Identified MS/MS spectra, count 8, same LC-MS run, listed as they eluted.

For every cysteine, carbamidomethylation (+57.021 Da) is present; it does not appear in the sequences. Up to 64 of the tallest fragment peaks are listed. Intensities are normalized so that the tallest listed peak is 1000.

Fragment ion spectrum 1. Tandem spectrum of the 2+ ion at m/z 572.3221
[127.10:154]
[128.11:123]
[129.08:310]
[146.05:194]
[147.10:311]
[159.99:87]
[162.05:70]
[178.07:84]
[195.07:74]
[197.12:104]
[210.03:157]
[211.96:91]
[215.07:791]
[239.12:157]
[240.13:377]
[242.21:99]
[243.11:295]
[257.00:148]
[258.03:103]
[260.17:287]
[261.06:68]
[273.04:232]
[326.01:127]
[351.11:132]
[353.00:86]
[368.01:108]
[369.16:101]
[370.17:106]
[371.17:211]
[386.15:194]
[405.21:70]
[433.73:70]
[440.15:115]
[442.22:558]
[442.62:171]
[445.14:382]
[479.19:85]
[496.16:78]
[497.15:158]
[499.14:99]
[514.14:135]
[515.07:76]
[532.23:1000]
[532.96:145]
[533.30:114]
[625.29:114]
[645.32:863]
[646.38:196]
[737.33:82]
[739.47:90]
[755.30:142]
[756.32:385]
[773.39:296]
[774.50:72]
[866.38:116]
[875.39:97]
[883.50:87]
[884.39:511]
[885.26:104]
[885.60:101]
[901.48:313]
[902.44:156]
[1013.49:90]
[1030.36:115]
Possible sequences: {"LEQQLSGQIK": "very strong, 99%"}
Theoretical neutral mass: 1142.6295 Da | Precursor error: +0.1 ppm | Bond coverage: 9 of 9
Assignments: y1-18 (129.08), y1 (147.10), a2 (215.07), y2-18 (242.21), b2 (243.11), y2 (260.17), y3-18 (370.17), b3 (371.17), y4 (445.14), b4 (499.14), y5 (532.23), y6 (645.32), y6+i (646.38), b7 (756.32), y7 (773.39), y7+i (774.50), b8-18 (866.38), b8 (884.39), b8+i (885.26), y8 (901.48), y8+i (902.44), y9-17 (1013.49), y9 (1030.36)

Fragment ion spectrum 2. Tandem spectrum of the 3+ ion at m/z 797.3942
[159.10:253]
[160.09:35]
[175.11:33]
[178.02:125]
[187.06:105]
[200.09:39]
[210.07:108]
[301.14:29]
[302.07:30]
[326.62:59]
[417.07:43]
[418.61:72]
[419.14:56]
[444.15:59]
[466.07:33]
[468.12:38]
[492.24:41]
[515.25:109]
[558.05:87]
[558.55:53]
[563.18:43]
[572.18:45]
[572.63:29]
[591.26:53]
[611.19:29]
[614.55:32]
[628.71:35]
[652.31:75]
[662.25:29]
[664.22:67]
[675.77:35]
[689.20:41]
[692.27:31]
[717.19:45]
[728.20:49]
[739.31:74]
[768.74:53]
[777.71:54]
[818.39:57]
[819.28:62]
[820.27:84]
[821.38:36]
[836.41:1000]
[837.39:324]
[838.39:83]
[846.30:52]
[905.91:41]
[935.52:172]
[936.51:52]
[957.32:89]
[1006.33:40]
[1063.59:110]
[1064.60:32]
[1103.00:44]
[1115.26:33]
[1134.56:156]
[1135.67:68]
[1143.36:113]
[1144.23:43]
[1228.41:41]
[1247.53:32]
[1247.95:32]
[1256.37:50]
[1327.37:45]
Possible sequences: {"SVDDYHECHLAKVPSHAVVAR": "very strong, 99%"}
Theoretical neutral mass: 2389.1597 Da | Precursor error: +0.4 ppm | Bond coverage: 17 of 20
Assignments: a2 (159.10), y1 (175.11), b2 (187.06), b3 (302.07), y6^2 (326.62), b4 (417.07), y4 (444.15), y5 (515.25), b9^2 (572.18), b10^2 (628.71), y6 (652.31), b11^2 (664.22), a6 (689.20), b6 (717.19), b12^2 (728.20), y7 (739.31), b13^2 (777.71), y8 (836.41), b7 (846.30), y16^2 (905.91), y9 (935.52), y9+i (936.51), b8 (1006.33), y10 (1063.59), y10+i (1064.60), y11 (1134.56), y11+i (1135.67), b9 (1143.36), b9+i (1144.23), b10 (1256.37), b11 (1327.37)

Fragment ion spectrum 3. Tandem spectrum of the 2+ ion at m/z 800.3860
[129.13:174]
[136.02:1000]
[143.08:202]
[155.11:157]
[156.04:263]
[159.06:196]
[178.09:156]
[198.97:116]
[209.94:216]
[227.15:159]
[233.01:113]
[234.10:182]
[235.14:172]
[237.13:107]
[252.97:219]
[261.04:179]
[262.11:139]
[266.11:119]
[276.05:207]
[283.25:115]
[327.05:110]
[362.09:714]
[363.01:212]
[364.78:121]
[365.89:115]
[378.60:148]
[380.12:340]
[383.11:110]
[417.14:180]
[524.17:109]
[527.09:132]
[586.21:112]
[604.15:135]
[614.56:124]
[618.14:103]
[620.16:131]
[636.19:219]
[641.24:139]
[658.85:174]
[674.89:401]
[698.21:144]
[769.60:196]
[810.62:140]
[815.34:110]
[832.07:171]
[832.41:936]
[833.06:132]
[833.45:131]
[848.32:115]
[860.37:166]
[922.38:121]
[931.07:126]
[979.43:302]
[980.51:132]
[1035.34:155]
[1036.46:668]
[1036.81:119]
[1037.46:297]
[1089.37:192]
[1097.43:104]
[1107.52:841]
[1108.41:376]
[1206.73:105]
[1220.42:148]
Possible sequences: {"DTYIAGFPVSASESR": "very strong, 99%"}
Theoretical neutral mass: 1598.7577 Da | Precursor error: -0.1 ppm | Bond coverage: 7 of 14
Assignments: imm(Y) (136.02), b2-18 (198.97), y2 (262.11), b3-18 (362.09), b3-18+i (363.01), b3 (380.12), y6 (636.19), y8-17 (815.34), y8 (832.41), y9 (979.43), y9+i (980.51), y10 (1036.46), y11 (1107.52), y11+i (1108.41)

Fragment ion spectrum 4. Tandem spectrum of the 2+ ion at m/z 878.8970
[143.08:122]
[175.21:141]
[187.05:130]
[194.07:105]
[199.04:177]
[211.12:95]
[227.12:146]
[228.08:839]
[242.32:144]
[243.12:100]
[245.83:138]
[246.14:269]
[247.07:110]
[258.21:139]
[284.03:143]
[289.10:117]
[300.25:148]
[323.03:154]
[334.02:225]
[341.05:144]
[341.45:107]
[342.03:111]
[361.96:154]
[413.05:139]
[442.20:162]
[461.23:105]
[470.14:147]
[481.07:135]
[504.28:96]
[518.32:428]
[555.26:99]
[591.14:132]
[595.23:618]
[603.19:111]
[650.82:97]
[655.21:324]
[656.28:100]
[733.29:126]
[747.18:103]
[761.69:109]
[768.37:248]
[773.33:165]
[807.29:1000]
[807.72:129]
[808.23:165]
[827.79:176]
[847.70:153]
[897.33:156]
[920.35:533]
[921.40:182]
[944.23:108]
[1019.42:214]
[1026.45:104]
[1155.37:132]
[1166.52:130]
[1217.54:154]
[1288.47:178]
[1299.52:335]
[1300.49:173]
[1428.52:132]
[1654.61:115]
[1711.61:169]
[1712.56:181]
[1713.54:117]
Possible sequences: {"DAFAADM(ox)VLPDSFDAR": "very strong, 99%"}
Theoretical neutral mass: 1755.7774 Da | Precursor error: +1.2 ppm | Bond coverage: 8 of 15
Assignments: b2 (187.05), y2-18 (228.08), y2 (246.14), b3 (334.02), b6 (591.14), y5 (595.23), y7 (807.29), y8 (920.35), y8+i (921.40), y9 (1019.42), y10 (1166.52)

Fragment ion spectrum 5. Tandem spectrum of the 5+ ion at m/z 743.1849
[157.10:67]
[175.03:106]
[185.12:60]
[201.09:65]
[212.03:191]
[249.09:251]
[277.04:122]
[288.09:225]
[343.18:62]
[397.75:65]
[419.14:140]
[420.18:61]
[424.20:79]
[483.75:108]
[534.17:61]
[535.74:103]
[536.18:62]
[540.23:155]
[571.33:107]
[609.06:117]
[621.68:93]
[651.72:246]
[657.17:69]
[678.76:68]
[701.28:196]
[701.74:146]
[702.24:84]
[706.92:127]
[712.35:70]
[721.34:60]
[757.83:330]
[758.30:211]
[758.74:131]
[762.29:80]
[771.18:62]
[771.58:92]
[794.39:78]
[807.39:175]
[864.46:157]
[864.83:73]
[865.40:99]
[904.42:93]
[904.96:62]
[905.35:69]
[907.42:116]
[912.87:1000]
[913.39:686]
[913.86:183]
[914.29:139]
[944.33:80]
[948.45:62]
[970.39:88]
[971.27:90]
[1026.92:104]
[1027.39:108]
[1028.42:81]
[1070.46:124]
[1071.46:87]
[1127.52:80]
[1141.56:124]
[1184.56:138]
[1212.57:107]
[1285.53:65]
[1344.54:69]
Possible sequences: {"LYLVRPEQAAACSTVLDPNVLVTCNRPEQEIR": "very strong, 99%"}
Theoretical neutral mass: 3710.8872 Da | Precursor error: +0.2 ppm | Bond coverage: 16 of 31
Assignments: y1-18 (157.10), y1 (175.03), a2 (249.09), b2 (277.04), y2 (288.09), b9^2 (535.74), b10^2 (571.33), y10^2 (651.72), y5-17 (657.17), y11^2 (701.28), y12^2 (757.83), y6 (771.18), y13^2 (807.39), y14^2 (864.46), y15^2 (912.87), b17^2 (944.33), y16^2 (970.39), y17^2 (1027.39), b9 (1070.46), b9+i (1071.46), y19^2 (1127.52), b10 (1141.56), a11 or y9-17 (1184.56), b11 (1212.57), y10-17 (1285.53), a12 (1344.54)

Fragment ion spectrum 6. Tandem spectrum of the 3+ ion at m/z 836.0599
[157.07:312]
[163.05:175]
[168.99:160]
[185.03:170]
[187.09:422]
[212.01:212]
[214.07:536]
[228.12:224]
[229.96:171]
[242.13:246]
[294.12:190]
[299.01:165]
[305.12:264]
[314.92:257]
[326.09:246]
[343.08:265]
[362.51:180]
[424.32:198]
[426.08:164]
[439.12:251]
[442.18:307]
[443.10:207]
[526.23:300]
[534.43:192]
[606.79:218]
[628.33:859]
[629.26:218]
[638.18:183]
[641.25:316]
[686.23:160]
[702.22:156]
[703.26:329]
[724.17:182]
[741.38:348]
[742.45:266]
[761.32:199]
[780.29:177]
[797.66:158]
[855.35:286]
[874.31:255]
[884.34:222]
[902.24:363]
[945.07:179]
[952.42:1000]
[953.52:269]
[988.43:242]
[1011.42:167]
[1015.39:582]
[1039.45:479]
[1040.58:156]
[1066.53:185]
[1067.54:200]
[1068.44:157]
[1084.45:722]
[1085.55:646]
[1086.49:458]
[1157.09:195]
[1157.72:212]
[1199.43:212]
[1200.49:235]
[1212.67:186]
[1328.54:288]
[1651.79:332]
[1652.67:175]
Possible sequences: {"HFIQDTCLYECSPNLGPWIR": "very strong, 99%"}
Theoretical neutral mass: 2505.1569 Da | Precursor error: +0.4 ppm | Bond coverage: 11 of 19
Assignments: y1-18 (157.07), b4 (526.23), y5 (628.33), y5+i (629.26), b5 (641.25), y6 (741.38), y7 (855.35), b7-18 (884.34), b7 (902.24), y8 (952.42), y8+i (953.52), b8 (1015.39), y9 (1039.45), y9+i (1040.58), y10 (1199.43), y11 (1328.54)

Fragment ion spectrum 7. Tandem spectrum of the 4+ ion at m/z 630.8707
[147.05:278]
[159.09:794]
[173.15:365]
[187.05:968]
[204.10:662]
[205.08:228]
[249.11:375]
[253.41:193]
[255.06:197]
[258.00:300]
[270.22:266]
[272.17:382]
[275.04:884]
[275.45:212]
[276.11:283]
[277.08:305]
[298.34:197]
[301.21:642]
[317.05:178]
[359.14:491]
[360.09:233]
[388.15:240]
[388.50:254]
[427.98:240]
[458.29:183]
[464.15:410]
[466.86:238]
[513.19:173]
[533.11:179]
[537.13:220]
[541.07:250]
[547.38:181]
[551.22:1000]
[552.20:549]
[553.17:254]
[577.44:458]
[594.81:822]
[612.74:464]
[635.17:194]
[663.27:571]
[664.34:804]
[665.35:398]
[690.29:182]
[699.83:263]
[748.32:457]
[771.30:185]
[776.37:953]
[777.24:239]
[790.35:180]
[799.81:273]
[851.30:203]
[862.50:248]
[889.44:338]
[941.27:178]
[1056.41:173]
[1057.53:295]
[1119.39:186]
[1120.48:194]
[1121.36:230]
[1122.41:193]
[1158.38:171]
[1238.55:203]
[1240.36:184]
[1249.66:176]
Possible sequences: {"FDRPFLIAVVLKDTQSIIFLGK": "very strong, 99%"}
Theoretical neutral mass: 2519.4516 Da | Precursor error: +0.8 ppm | Bond coverage: 10 of 21
Assignments: y1 (147.05), y3^2 (159.09), y2 (204.10), y3 (317.05), y4 (464.15), y5 (577.44), b5 (663.27), y6 (690.29), b6 (776.37), b6+i (777.24), b7 (889.44), y11 (1249.66)

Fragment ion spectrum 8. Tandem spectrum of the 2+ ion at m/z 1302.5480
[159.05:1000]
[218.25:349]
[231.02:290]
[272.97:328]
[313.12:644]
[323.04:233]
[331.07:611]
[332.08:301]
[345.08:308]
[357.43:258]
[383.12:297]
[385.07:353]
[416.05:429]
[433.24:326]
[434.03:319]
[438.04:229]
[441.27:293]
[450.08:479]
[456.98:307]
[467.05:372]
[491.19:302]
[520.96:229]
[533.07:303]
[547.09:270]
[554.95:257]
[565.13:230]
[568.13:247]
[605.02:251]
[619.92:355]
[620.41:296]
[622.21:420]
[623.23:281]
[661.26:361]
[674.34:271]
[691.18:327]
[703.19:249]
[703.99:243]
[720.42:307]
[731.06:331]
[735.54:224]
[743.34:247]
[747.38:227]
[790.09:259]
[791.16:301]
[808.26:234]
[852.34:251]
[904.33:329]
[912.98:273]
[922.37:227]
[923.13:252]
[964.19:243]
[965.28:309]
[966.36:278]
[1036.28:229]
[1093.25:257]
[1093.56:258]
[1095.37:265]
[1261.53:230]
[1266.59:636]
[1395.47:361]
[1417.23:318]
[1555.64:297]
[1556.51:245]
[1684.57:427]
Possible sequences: {"WSGFSDGAIECETAENTEECIAK": "strong, 90%"}
Theoretical neutral mass: 2603.0792 Da | Precursor error: +0.9 ppm | Bond coverage: 7 of 22
Assignments: y2 (218.25), y3-18 or b3-18 (313.12), b3 or y3 (331.07), a4 (450.08), y4 (491.19), b5-18 (547.09), b5 (565.13), y5 (619.92), b8-18 (790.09), b8 (808.26), y8 (964.19), y9 (1093.56)

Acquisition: The protein sample was treated with trypsin for digestion. Fragmentation mode: HCD. MS2 resolution: low (0.5 m/z tolerance).